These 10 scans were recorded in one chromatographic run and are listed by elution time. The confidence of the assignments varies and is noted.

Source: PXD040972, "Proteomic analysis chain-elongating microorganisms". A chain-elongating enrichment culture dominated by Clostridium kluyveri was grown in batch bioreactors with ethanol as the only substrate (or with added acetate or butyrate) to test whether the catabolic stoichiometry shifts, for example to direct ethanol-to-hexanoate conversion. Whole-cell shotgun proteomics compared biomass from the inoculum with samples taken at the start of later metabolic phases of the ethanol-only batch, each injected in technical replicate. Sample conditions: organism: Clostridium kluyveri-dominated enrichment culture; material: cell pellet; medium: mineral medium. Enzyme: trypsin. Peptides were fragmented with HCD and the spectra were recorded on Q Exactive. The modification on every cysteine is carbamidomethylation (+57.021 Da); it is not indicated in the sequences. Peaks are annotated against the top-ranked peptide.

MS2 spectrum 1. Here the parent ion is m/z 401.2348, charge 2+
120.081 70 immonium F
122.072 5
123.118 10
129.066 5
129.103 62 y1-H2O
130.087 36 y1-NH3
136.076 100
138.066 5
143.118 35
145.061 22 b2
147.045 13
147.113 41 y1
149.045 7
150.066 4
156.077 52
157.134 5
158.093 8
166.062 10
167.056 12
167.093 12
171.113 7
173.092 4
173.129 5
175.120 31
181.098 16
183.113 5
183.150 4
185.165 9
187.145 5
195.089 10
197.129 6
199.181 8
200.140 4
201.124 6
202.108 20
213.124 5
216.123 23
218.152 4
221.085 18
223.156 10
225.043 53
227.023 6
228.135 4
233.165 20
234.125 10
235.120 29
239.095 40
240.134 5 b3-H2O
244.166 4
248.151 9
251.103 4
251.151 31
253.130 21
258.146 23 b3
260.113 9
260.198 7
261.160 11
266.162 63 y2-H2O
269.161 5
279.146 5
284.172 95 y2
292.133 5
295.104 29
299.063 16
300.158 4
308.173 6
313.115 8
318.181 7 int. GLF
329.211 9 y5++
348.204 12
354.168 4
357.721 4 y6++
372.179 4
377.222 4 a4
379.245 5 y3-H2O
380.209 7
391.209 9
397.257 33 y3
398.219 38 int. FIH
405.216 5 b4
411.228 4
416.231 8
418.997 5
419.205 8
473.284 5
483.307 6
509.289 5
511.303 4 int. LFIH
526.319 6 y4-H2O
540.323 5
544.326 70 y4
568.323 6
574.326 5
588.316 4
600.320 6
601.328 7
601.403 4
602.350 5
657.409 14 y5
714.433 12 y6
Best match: SGLFIHK
Certainty: confident
Modified residues: none; Elemental formula: C38H60N10O9; Theoretical neutral mass: 800.4545 Da; Explained intensity: 40%; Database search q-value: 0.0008; Neutral mass: 800.455 Da

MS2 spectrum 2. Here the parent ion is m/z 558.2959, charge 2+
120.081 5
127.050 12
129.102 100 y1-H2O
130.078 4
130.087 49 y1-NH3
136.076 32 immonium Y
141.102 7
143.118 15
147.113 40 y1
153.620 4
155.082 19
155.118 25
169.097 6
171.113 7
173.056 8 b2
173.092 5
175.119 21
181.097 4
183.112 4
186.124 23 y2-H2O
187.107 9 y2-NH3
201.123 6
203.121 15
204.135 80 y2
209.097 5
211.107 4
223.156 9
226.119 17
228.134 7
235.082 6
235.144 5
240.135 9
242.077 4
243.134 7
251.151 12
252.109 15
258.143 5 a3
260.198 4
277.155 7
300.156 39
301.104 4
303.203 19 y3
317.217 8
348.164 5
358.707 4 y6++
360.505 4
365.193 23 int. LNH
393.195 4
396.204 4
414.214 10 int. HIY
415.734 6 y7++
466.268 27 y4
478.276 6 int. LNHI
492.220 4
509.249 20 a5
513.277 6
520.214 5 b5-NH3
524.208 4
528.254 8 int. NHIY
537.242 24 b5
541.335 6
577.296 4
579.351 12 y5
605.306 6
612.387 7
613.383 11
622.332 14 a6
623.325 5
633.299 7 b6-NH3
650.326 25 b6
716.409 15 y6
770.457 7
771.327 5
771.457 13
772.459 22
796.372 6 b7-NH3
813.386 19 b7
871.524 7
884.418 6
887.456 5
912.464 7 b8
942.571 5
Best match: GDLNHIYVGK
Certainty: confident
Modified residues: none; Elemental formula: C50H78N14O15; Theoretical neutral mass: 1114.5771 Da; Explained intensity: 57%; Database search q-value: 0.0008; Neutral mass: 1114.577 Da

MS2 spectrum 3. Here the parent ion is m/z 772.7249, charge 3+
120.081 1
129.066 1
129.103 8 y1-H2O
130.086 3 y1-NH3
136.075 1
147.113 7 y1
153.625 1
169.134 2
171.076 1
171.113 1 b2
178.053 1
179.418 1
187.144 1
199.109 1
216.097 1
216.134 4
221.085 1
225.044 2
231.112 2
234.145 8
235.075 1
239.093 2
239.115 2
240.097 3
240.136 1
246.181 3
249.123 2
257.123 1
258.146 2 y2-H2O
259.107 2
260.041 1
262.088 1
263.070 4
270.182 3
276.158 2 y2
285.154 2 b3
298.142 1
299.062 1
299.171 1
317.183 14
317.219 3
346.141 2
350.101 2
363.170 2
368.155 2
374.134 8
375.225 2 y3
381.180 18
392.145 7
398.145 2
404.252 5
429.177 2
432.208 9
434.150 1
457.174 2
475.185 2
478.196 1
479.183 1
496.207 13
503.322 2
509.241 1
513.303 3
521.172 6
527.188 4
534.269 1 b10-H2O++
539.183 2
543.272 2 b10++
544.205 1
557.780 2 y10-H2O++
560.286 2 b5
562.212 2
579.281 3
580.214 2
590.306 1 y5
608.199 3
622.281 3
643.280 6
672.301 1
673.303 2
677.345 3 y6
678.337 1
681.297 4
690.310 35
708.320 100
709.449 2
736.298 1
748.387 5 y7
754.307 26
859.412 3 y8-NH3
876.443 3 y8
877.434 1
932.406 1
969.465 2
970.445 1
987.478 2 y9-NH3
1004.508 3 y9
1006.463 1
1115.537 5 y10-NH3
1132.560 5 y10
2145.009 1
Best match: LGNM(ox)KPVNNTVQQQASNTVEK
Certainty: fairly confident
Modified residues: oxidation on M4; Elemental formula: C95H162N30O35S; Theoretical neutral mass: 2315.1540 Da; Explained intensity: 14%; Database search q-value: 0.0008; Neutral mass: 2315.153 Da

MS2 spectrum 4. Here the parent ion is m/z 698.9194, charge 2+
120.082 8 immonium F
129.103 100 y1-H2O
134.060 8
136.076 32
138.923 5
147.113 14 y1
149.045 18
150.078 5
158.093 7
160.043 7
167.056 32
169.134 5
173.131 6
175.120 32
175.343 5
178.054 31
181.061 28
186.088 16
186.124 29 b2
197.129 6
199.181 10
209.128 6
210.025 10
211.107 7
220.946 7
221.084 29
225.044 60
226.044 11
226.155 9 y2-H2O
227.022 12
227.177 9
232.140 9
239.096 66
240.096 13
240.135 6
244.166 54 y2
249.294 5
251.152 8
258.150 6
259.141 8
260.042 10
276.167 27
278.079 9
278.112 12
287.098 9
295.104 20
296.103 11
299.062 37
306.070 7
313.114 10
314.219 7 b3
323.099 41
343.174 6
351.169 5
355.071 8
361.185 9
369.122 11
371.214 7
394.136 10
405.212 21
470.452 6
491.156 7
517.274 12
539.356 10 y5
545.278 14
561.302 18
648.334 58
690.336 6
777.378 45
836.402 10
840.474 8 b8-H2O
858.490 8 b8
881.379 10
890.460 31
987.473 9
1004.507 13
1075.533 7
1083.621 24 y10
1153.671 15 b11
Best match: GKKPSFNVPVVPK
Certainty: fairly confident
Modified residues: none; Elemental formula: C66H109N17O16; Theoretical neutral mass: 1395.8238 Da; Explained intensity: 22%; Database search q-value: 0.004; Neutral mass: 1395.824 Da

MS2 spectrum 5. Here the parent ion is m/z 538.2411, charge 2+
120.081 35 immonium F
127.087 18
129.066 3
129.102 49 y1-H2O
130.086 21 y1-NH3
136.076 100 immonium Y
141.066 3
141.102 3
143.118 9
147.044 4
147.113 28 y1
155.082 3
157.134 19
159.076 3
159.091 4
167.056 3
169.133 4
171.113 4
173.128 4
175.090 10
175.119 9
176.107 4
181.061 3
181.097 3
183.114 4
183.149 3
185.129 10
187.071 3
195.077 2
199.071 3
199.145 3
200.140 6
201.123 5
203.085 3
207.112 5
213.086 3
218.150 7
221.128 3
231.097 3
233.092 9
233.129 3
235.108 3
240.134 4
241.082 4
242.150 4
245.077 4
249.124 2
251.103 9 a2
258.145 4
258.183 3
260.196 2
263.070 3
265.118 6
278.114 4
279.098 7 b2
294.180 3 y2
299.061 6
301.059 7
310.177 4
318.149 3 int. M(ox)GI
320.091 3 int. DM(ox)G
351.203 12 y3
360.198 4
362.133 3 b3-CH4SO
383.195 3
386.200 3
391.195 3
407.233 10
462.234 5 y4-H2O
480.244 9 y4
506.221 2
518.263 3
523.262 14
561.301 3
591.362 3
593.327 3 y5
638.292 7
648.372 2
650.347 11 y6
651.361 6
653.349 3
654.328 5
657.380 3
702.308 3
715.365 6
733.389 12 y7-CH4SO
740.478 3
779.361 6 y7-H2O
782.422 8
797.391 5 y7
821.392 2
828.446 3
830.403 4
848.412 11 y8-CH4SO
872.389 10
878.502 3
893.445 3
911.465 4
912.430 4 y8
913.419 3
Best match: YDM(ox)GIEGFK
Certainty: confident
Modified residues: oxidation on M3; Elemental formula: C48H70N10O16S; Theoretical neutral mass: 1074.4692 Da; Explained intensity: 47%; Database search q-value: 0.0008; Neutral mass: 1074.468 Da

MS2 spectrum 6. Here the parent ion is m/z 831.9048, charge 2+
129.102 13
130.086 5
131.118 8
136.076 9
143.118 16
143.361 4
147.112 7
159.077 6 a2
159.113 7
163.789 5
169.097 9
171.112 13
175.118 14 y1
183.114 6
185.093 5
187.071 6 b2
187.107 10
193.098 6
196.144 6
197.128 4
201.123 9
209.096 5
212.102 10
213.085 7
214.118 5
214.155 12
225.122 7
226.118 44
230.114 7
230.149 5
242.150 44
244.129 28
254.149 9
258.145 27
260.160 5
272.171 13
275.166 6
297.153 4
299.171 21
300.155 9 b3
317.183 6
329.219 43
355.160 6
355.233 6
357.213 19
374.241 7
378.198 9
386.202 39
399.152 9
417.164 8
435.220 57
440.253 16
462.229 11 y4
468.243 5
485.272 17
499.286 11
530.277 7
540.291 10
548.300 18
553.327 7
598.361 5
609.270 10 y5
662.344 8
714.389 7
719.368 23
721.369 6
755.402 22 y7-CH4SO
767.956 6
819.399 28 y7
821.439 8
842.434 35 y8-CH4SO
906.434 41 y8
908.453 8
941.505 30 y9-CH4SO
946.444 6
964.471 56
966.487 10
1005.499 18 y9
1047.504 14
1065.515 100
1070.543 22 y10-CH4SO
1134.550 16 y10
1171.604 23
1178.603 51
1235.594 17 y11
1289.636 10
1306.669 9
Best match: ADIQTEVSPIM(ox)GTER
Certainty: fairly confident
Modified residues: oxidation on M11; Elemental formula: C68H115N19O27S; Theoretical neutral mass: 1661.7931 Da; Explained intensity: 21%; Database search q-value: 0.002; Neutral mass: 1661.795 Da

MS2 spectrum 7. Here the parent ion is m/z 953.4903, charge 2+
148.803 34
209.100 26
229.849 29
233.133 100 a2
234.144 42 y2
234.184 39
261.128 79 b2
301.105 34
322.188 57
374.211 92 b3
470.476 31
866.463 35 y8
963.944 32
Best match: M(ox)IIINNPNNPTGTIYSK
Certainty: fairly confident
Modified residues: oxidation on M1; Elemental formula: C83H136N22O27S; Theoretical neutral mass: 1904.9666 Da; Explained intensity: 55%; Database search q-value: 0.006; Neutral mass: 1904.966 Da

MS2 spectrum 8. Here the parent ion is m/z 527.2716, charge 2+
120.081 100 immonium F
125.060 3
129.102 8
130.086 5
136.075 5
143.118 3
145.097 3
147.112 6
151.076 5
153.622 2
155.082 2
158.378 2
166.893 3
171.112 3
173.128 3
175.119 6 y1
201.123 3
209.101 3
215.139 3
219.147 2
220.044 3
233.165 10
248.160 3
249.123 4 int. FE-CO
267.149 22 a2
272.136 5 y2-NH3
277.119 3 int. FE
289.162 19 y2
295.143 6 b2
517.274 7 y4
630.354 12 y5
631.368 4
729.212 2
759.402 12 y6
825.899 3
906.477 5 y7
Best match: FFELLDNR
Certainty: confident
Modified residues: none; Elemental formula: C49H72N12O14; Theoretical neutral mass: 1052.5291 Da; Explained intensity: 69%; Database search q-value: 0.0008; Neutral mass: 1052.529 Da

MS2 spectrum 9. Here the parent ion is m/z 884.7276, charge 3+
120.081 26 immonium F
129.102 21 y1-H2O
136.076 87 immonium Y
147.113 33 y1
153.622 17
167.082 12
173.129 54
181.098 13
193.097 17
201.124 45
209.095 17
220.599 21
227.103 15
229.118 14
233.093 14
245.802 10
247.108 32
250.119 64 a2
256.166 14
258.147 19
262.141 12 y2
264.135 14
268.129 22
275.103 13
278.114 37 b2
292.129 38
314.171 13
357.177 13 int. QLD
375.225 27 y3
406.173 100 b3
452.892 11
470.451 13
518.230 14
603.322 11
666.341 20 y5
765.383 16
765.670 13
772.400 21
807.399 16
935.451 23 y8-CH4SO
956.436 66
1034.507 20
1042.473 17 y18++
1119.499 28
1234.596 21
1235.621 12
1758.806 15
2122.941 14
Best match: NYQYPSTPSISHMFAM(ox)DYQLDK
Certainty: tentative
Not ruled out: NYQYPSTPSISHM(ox)FAMDYQLDK [tentative]
The fragments leave the site open.
Neutral mass: 2651.161 Da

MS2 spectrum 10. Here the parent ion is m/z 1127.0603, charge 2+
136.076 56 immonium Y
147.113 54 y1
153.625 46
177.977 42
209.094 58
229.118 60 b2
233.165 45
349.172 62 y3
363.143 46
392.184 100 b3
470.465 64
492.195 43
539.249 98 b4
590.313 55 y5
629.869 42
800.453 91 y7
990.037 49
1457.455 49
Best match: VEYFIVNGLECEPLLQSDK
Certainty: fairly confident
Modified residues: only the fixed ones; Elemental formula: C101H157N23O33S; Theoretical neutral mass: 2252.1035 Da; Explained intensity: 54%; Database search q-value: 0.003; Neutral mass: 2252.106 Da